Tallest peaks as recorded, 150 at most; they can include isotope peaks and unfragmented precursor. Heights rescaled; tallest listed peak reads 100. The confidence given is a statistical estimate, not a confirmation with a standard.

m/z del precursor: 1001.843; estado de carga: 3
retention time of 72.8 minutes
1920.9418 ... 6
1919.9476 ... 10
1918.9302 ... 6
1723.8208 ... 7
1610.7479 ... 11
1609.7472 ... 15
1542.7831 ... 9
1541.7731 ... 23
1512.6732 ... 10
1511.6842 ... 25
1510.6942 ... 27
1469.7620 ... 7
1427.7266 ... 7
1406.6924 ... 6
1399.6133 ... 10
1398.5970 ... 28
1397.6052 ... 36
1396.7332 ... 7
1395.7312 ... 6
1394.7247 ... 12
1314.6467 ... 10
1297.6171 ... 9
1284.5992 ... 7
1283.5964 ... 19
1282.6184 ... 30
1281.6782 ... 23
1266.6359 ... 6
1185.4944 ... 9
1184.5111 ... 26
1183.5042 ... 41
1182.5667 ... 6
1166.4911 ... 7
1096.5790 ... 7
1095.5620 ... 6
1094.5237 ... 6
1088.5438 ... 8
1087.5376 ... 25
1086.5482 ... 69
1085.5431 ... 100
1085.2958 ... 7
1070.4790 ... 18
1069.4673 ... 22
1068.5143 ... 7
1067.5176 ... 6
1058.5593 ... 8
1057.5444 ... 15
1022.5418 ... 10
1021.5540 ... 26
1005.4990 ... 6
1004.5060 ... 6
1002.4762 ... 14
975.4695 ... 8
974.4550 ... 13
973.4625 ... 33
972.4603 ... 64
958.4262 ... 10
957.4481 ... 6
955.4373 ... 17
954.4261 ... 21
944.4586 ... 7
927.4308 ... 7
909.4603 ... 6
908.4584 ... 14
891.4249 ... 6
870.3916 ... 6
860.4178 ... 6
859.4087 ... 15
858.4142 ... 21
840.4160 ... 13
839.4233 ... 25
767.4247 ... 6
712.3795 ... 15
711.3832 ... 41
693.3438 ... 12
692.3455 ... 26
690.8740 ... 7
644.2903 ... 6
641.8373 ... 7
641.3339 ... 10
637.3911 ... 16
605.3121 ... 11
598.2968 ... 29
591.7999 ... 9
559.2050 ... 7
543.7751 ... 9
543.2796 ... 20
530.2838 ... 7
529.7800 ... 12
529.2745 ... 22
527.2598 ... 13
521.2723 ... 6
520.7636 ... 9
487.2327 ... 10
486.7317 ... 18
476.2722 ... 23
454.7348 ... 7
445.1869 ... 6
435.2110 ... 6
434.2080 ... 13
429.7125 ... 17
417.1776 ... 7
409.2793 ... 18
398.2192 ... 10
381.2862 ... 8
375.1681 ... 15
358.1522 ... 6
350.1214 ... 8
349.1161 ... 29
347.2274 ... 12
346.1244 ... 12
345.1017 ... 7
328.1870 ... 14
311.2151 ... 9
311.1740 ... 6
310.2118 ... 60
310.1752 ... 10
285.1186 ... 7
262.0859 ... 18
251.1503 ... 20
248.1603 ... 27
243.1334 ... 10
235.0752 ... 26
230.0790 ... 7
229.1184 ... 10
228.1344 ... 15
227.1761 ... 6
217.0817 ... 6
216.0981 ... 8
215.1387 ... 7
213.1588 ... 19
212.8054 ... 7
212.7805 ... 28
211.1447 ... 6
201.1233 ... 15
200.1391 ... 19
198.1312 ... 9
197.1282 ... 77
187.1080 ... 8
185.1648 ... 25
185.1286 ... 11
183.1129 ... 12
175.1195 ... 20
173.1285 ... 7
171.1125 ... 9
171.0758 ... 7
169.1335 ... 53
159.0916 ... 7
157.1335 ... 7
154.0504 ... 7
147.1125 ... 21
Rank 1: LHFEALM(+15.99)NIPVLVLDVNDDFSEEVTK
Conf.: high, 99%
Mods: oxidation on M7; Molecular formula: C135H211N31O44S; Matched intensity: 66%; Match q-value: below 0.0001; Taxon: Homo sapiens; Measured neutral mass: 3002.507 Da; Residues the ladder does not order: L1-H2, D15-V16
Peak annotations:
ion	m/z
b9	1085.5431
int. PV	197.1282
b9 isotope	1086.5482
b8	972.4603
int. IPV	310.2118
int. PV-CO	169.1335
y10	1183.5042
b6	711.3832
y12	1397.6052
b8 isotope	973.4625
b5	598.2968
y12 isotope	1398.5970
y2	248.1603
y13	1510.6942
y10 isotope	1184.5111
y6	692.3455
y7	839.4233
int. VL-CO	185.1648
y4	476.2722
b11	1281.6782
y9	1069.4673
y8	954.4261
b7	858.4142
y1	147.1125
b9++	543.2796
b2	251.1503
int. NI-CO	200.1391
int. VL	213.1588
y9 isotope	1070.4790
int. M(+15.99)N	262.0859
b8++	486.7317
int. PVLV	409.2793
b7++	429.7125
y8 isotope	955.4373
int. PVLVLD	637.3911
int. LM(+15.99)N	375.1681
a9	1057.5444
int. NI	228.1344
y14	1609.7472
int. VT	201.1233
b8-CH4SO	908.4584
int. VLD	328.1870
b4	527.2598
b7-H2O	840.4160
y6 isotope	693.3438
int. VT-H2O	183.1129
int. SEE	346.1244
y3	347.2274
b12	1394.7247
int. AL	185.1286
y14 isotope	1610.7479
y5	605.3121
int. LD	229.1184
b8++ isotope	487.2327
b3	398.2192
b11++	641.3339
y17 isotope	1919.9476
b10++	591.7999
int. PV isotope	198.1312
int. IPV isotope	311.2151
int. AL-CO	157.1335
int. NDD	345.1017
y10-NH3	1166.4911
int. ND	230.0790
b9-NH3	1068.5143
b11++ isotope	641.8373
a8	944.4586
int. VT-CO	173.1285
b12 2nd isotope	1396.7332
b9-H2O	1067.5176
y17	1918.9302
b12 isotope	1395.7312
b8-CH4SO isotope	909.4603
int. IP	211.1447
y17 2nd isotope	1920.9418
int. SE	217.0817

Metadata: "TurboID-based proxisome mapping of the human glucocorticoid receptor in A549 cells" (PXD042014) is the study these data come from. The sample was taken from Homo sapiens. The sample: strain: A549; material: cells; extract: streptavidin pull-down of biotinylated proteins. Protease: trypsin. MS2 spectra: HCD, acquired on Q Exactive HF.